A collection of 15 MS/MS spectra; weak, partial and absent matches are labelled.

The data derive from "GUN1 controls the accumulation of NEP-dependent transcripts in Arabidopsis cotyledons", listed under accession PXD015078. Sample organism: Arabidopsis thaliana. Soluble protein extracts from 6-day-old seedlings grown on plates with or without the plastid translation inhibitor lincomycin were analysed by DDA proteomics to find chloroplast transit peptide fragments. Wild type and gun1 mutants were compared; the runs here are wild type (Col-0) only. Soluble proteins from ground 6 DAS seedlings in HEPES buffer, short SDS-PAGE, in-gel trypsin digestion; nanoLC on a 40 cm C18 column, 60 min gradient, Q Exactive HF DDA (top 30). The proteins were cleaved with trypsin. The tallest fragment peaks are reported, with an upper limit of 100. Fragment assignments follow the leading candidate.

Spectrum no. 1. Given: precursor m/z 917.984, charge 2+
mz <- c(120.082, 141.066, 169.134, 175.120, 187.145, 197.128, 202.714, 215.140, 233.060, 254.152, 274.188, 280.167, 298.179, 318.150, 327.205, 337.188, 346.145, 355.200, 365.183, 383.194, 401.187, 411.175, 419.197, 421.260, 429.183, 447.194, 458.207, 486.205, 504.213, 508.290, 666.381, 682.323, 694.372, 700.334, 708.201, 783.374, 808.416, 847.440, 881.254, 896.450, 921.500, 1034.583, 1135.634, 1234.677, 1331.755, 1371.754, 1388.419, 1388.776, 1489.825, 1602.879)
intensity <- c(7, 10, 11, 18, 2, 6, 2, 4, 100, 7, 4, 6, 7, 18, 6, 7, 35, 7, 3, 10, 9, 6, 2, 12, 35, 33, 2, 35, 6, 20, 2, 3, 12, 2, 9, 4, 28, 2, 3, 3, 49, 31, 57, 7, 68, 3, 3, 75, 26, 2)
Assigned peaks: -
Top candidate: not identified

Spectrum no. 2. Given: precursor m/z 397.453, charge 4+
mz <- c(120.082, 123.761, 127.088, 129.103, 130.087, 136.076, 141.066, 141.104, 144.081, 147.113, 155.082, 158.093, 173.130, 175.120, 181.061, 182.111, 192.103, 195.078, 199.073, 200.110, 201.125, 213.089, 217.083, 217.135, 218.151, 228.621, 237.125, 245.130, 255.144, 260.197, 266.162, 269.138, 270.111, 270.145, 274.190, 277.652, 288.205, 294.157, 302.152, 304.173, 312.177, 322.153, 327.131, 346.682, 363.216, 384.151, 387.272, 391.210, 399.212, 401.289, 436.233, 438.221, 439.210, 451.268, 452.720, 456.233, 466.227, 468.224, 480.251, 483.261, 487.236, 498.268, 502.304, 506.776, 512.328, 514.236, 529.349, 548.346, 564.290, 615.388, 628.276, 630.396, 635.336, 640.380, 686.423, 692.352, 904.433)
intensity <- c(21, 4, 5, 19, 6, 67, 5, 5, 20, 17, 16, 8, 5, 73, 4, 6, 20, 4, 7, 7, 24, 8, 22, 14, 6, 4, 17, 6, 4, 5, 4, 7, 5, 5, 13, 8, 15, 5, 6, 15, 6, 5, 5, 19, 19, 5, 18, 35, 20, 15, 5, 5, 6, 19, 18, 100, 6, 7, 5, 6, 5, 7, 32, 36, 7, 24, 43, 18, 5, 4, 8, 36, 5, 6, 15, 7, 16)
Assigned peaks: y1 +R 175.120; y2 +V 274.190; y3 +L 387.272; y4 +D 502.304; y5 +L 615.388; y6 +A 686.423; y1-NH3 158.093
Top candidate: DDPKANEMALDLVR (prob. 90%)
Likely also present: PGVHPFGPDNLGSHR/4 at m/z 397.45, with b2 155.082; b4 391.210; y3 399.212; y4 456.233; b6 635.336; b7 692.352; b9 904.433

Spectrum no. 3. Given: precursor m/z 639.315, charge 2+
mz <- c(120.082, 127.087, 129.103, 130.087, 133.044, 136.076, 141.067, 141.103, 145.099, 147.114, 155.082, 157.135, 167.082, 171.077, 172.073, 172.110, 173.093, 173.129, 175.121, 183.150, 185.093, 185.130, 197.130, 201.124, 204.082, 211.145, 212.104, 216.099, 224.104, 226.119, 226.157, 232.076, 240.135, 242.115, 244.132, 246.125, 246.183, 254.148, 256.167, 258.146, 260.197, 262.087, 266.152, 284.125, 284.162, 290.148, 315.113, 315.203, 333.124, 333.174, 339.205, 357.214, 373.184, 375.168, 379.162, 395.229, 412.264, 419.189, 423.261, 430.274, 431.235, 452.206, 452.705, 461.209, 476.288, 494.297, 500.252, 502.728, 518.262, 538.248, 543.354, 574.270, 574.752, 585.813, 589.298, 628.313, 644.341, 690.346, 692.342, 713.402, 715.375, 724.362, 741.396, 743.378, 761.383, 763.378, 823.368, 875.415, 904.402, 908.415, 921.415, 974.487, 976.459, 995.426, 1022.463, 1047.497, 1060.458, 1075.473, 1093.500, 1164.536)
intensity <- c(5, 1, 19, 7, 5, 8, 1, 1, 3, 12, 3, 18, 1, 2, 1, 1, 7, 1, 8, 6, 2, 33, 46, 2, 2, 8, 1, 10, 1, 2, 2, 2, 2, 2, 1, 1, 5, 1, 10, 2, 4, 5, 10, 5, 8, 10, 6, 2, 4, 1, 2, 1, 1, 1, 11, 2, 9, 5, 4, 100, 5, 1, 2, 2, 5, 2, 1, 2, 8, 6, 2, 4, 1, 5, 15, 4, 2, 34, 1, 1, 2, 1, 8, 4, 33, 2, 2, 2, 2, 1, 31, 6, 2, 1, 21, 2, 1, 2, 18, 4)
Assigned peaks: y1 +R 175.121; y7 761.383; y8 +C(+57.02) 921.415; y8^2 461.209; b2 +KD 244.132; b3 +L 357.214; b5 +C(+57.02)G 574.270; y7-H2O 743.378; y8-NH3 904.402; y8-H2O^2 452.206; y8-NH3^2 452.705; b2-H2O 226.119; b3-H2O 339.205; C(cam) immonium 133.044
Top candidate: KDLC(+57.02)GEEGLTR (prob. 70%)

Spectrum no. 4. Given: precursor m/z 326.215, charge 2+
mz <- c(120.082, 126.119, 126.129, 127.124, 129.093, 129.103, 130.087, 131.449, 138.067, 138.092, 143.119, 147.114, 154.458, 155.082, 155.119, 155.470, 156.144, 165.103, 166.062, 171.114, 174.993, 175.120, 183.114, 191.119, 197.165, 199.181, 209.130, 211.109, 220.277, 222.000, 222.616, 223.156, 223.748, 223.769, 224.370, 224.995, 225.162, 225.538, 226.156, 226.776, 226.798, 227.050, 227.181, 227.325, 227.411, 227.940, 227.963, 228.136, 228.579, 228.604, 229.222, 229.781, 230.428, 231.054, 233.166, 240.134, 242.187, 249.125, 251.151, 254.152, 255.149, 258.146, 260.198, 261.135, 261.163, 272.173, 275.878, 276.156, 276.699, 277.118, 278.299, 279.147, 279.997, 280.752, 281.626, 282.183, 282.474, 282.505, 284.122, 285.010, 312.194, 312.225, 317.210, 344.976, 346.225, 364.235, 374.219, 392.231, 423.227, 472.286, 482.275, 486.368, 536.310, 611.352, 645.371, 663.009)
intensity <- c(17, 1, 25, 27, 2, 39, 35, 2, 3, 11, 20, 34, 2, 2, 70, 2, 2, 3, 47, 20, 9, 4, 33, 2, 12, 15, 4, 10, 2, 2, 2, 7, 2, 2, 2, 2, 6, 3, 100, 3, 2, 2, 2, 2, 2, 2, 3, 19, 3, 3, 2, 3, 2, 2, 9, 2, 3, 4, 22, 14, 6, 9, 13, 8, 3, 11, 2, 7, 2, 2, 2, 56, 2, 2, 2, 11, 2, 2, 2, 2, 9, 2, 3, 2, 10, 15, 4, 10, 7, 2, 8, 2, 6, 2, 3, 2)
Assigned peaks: -
Top candidate: no reliable match

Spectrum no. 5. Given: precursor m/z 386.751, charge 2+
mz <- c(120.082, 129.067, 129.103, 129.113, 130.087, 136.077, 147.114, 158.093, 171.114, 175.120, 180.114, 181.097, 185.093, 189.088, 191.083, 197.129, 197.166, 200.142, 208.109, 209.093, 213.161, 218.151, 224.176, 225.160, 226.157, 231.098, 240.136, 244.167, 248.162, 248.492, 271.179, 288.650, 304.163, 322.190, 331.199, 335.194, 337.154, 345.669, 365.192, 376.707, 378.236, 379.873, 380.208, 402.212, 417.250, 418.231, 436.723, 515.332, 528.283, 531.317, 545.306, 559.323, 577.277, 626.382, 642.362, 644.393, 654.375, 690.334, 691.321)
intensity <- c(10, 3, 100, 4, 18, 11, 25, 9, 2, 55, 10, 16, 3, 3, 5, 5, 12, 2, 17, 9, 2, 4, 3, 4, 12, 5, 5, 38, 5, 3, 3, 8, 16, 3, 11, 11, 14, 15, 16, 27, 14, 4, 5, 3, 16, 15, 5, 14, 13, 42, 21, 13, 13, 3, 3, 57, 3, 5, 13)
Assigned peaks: y1 +K 147.114; y2 +P 244.167; y3 +S 331.199; y4 +S 418.231; y5 +L 531.317; y6 +L 644.393; b6 626.382; y1-H2O 129.103; y1-NH3 130.087; y2-H2O 226.157; b2-H2O 224.176; b2-NH3 225.160; parent-NH3^2 378.236
Top candidate: KLLSSPK (prob. 98%)

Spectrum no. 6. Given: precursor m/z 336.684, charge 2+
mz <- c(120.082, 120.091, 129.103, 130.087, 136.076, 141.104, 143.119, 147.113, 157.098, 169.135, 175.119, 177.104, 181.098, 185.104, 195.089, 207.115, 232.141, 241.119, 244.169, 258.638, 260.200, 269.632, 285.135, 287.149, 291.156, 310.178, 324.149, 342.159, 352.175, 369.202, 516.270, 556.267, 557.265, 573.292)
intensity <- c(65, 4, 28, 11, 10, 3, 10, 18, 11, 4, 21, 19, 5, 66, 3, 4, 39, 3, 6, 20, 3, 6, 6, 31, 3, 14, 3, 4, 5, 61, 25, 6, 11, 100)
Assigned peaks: -
Top candidate: unknown

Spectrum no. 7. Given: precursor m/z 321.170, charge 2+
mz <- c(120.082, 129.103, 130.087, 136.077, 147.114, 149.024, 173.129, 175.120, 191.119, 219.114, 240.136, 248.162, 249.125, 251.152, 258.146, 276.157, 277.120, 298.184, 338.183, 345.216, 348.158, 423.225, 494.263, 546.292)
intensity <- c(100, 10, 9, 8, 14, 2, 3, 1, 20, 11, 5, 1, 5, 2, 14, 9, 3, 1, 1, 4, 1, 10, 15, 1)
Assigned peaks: -
Top candidate: not identified

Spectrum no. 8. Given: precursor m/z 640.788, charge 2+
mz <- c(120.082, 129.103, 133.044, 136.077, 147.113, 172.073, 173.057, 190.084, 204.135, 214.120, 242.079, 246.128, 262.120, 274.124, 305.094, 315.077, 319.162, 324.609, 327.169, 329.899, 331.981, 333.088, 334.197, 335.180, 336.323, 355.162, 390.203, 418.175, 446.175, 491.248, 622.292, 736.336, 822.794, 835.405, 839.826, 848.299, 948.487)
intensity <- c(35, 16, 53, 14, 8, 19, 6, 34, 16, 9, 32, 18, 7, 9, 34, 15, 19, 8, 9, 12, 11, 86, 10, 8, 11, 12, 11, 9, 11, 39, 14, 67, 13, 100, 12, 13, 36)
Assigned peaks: -
Top candidate: unassigned

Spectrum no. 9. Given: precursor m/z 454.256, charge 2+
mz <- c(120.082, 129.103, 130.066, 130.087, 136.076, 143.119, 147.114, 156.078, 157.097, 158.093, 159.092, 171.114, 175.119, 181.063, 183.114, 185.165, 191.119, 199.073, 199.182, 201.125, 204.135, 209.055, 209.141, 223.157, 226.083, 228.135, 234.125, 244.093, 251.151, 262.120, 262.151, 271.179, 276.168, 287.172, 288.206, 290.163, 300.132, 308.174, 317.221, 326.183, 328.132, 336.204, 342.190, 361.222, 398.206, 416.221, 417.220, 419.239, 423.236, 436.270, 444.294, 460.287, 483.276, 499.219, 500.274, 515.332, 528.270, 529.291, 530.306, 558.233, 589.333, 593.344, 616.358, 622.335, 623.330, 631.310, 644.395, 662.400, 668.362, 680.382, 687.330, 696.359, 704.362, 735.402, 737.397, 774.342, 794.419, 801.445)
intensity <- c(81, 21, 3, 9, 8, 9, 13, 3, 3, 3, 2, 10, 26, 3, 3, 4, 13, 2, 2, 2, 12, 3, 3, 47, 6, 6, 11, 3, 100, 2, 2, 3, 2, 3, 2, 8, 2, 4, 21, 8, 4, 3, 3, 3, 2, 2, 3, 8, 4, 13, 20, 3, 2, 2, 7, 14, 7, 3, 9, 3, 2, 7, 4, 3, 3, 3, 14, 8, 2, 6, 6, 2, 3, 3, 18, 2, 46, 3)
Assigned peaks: y1 +R 175.119; y3 +TF 423.236; y5 +GL 593.344; y6 +S 680.382; y7 +G 737.397; y8 +G 794.419; b2 +LG 171.114; b3 +G 228.135; y1-NH3 158.093; a2 143.119; F immonium 120.082
Top candidate: LGGSGLTFR (prob. 90%)

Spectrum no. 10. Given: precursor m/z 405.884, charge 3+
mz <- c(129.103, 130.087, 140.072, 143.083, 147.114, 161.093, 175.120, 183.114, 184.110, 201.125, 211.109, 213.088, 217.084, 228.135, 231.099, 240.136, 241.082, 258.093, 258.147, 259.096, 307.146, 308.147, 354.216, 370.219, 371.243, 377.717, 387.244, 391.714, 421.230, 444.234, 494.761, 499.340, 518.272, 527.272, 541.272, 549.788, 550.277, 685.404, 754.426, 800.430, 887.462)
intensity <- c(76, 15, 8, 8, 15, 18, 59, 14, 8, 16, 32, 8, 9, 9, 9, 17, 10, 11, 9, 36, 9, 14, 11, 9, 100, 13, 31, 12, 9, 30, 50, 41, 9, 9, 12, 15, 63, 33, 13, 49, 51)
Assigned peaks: -
Top candidate: none found

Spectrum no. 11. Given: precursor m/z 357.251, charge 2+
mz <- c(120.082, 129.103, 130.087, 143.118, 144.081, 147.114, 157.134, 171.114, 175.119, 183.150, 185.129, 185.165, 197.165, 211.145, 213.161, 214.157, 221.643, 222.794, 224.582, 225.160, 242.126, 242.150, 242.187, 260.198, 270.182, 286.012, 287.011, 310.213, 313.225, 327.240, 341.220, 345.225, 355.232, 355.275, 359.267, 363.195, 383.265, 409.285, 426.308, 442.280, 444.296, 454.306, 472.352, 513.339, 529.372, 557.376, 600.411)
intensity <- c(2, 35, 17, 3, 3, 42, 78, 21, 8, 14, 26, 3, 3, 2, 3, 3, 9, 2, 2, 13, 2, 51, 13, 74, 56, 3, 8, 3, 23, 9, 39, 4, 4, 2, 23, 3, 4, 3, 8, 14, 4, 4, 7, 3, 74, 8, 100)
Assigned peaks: y1 +K 147.114; y2 +L 260.198; y3 +V 359.267; y4 +L 472.352; y5 +G 529.372; y6 +A 600.411; b2 +LA 185.129; b3 +G 242.150; b4 +L 355.232; b5 +V 454.306; y1-H2O 129.103; y1-NH3 130.087; y2-H2O 242.187; a2 157.134; a3 214.157; a4 327.240; a5 426.308; int(GL-CO) 143.118; int(GL) 171.114; int(LV-CO) 185.165; int(LV) 213.161; int(GLV) 270.182; int(AGLV) 341.220; int(GLVL) 383.265
Top candidate: LAGLVLK (prob. 95%)

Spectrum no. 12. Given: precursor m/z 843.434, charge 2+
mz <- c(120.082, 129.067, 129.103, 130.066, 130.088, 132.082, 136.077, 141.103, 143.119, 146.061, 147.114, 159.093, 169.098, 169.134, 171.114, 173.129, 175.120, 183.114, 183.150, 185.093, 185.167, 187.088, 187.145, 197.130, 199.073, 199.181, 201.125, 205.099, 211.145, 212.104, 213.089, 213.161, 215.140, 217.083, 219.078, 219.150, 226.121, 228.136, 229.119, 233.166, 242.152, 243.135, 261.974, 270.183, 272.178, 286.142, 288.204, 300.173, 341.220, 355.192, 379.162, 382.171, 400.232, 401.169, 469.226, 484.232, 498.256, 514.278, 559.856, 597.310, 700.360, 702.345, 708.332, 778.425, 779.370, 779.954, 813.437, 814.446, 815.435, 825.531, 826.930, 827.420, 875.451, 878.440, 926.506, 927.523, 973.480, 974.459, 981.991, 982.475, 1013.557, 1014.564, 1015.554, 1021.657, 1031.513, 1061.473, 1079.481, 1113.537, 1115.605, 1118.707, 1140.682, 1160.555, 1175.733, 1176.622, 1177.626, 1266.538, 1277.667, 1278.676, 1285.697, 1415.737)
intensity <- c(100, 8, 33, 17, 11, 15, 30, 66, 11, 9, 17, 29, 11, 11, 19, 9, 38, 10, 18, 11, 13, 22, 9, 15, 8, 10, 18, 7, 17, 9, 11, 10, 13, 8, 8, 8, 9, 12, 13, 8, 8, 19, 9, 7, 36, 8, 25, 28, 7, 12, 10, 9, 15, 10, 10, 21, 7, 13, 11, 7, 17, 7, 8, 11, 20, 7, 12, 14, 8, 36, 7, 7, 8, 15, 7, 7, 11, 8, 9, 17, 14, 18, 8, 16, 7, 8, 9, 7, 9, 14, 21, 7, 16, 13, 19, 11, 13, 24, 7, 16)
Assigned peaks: -
Top candidate: unknown

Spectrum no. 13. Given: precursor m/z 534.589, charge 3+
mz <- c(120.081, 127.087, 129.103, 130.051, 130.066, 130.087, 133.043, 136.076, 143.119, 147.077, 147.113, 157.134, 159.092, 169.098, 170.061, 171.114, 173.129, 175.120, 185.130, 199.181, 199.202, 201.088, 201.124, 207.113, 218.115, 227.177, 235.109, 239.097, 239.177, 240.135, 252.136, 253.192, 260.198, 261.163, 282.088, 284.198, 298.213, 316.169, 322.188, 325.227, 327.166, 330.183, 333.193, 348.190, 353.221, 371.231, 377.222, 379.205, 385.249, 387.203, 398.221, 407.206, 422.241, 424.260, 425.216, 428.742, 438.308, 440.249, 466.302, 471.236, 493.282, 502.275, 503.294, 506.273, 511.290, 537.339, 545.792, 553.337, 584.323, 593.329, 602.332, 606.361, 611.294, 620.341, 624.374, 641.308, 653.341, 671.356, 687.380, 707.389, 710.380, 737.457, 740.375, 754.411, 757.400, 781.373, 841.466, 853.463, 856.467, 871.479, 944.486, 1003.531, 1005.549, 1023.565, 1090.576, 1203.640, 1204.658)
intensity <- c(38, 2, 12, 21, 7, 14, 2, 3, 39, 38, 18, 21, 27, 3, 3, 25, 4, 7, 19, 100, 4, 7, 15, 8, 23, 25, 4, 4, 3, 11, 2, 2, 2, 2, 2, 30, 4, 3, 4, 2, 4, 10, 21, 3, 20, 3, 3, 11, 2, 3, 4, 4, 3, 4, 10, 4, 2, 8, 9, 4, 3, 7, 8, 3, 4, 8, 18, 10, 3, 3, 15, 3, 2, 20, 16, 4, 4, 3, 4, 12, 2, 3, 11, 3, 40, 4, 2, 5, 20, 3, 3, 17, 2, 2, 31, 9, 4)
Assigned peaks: -
Top candidate: no peptide assigned

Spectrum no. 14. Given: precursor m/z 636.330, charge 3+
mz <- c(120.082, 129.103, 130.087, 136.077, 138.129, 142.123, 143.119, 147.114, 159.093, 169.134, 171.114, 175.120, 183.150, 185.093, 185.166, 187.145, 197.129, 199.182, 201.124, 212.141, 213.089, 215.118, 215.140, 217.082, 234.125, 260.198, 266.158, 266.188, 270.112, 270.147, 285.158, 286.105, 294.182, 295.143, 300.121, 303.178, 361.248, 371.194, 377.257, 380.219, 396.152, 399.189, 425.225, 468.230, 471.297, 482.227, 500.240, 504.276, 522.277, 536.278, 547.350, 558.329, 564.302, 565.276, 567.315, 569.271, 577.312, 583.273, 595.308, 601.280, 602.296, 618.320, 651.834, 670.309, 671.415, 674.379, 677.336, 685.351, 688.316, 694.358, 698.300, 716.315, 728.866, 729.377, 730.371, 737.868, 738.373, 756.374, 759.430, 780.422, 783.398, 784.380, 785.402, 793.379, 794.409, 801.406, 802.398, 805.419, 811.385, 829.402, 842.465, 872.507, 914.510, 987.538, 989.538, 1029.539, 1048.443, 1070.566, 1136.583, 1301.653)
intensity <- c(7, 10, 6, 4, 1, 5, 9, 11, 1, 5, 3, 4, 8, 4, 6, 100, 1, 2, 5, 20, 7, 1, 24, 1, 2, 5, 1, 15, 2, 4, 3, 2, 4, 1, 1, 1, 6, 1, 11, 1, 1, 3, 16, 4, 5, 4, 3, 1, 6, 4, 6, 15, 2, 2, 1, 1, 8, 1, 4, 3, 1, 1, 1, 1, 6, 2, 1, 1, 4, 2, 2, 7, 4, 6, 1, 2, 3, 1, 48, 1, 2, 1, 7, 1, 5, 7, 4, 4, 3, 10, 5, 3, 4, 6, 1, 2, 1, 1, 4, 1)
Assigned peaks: -
Top candidate: no peptide assigned

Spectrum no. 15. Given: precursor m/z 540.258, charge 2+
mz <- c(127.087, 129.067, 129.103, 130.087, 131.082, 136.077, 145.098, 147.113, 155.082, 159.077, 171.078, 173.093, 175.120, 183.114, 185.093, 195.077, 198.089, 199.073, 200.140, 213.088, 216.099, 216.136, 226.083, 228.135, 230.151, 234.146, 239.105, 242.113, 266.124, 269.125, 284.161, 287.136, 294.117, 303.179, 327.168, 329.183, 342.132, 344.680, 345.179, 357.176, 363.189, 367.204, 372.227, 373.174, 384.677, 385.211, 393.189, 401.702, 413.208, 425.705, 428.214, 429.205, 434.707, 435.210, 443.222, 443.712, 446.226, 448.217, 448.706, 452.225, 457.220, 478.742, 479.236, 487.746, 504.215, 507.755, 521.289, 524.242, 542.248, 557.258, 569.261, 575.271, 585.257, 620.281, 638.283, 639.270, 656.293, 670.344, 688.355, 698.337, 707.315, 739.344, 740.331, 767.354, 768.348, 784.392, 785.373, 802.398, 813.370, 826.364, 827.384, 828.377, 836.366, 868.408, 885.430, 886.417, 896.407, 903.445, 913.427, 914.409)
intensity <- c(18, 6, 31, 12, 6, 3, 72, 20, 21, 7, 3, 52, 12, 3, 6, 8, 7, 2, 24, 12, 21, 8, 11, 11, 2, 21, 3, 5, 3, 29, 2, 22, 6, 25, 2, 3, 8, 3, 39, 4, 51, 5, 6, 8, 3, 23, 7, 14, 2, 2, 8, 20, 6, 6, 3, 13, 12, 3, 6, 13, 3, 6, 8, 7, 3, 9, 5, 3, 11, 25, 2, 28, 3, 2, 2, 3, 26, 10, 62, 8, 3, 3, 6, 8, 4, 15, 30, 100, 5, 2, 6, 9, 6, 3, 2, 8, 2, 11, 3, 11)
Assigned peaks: -
Top candidate: unidentified